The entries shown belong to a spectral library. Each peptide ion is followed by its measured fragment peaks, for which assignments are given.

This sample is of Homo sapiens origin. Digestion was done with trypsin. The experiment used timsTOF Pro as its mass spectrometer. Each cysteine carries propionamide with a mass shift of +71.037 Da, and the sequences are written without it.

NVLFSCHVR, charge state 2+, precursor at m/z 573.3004
(284.175 12)
(302.100 17)
(375.200 6)
(394.221 8) "y3-NH3+"
(397.259 8)
(410.203 7) "y6++"
(444.208 6)
(466.743 11) "y7++"
(478.210 6)
(504.241 9)
(575.279 29)
(585.293 16) "y4+"
(635.301 7)
(654.322 6) "y5-H2O+"
(655.302 12) "y5-NH3+"
(657.416 6)
(672.326 63) "y5+"
(674.342 10)
(689.353 10)
(694.282 27)
(695.298 6)
(731.369 91)
(744.369 8)
(759.374 11)
(776.386 9)
(777.397 14)
(807.364 40)
(819.394 100) "y6+"
(829.371 8)
(830.382 9)
(844.448 15)
(847.432 12)
(884.364 11)
(894.504 7)
(915.449 8) "y7-NH3+"
(918.466 43)
(932.480 96) "y7+"
(959.486 6)
(1031.544 18) "y8+"
(1041.523 13)
Probability correct: 99%

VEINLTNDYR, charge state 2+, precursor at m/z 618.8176
(229.120 9) "b2+"
(247.080 8)
(331.121 8)
(338.183 71) "y2+"
(339.170 8)
(339.192 8)
(358.215 9)
(367.153 10)
(376.123 8)
(379.157 9)
(383.192 9)
(403.207 8)
(412.194 10)
(453.210 8) "y3+"
(462.741 10)
(541.252 7)
(546.276 17)
(562.283 11)
(563.776 9)
(567.252 17) "y4+"
(575.221 11)
(608.847 10)
(668.304 92) "y5+"
(688.370 9)
(706.381 9)
(713.388 7)
(781.386 70) "y6+"
(789.397 9)
(878.501 10)
(879.407 14)
(895.426 100) "y7+"
(897.418 9)
(903.451 10)
(940.465 14)
(951.427 9)
(991.498 19) "y8-NH3+"
(1008.510 84) "y8+"
(1039.528 18)
(1071.580 8)
(1137.554 25) "y9+"
Probability correct: 99%

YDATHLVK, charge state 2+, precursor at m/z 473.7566
(233.093 10)
(251.106 10) "a2+"
(251.153 9)
(279.099 14) "b2+"
(292.139 14) "internal-ATH-H2O"
(310.153 45) "internal-ATH"
(311.152 9)
(350.224 9)
(352.197 13) "internal-THL"
(359.266 16) "y3+"
(395.243 9)
(397.185 34)
(407.168 30)
(423.236 46) "internal-ATHL"
(425.179 60) "internal-DATH"
(428.226 14)
(451.268 9) "internal-THLV"
(496.324 32) "y4+"
(510.268 30)
(520.253 9)
(522.302 12)
(538.264 100)
(542.235 10)
(559.266 14)
(560.246 19) "a5+"
(571.224 12)
(588.241 23) "b5+"
(597.369 21) "y5+"
(637.331 40)
(650.402 8) "y6-H2O+"
(656.305 10)
(668.410 59) "y6+"
(672.348 19)
(673.336 12)
(684.311 8)
(701.322 9) "b6+"
(702.326 9)
(765.421 12) "y7-H2O+"
(783.437 76) "y7+"
(801.395 14)
Probability correct: 99%